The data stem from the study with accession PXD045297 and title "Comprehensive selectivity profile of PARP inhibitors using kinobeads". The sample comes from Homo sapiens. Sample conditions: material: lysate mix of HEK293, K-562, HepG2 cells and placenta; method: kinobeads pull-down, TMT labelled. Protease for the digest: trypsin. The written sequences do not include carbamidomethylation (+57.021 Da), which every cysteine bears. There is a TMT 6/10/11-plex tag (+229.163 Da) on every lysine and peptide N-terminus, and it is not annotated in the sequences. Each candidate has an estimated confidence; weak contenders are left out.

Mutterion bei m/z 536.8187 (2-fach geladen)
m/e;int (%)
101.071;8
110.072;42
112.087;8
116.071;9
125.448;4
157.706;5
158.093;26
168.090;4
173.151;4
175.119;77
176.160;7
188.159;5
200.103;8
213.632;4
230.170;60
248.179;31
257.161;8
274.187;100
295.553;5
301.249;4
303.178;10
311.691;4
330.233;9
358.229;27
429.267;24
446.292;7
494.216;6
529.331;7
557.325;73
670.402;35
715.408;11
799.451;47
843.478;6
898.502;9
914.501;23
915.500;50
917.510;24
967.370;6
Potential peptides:
1. QAQIEVR - 0.99
PTMs: only the fixed ones
Intensity explained: 66%
Bonds covered: 6 of 6
Taxon: Homo sapiens
Precursor neutral mass: 1071.623 Da
Residues the ladder does not order: none
Assigned peaks:
ion	m/z
y1	175.119
y2	274.187
y6	715.408
b1	358.229
b2	429.267
b3	557.325
b4	670.402
b5	799.451
y1-NH3	158.093
y2-NH3	257.161
a1	330.233
a3	529.331
AQ internal	200.103
Q immonium	101.071
R-NH3 immonium	112.087
cleaved tag	230.170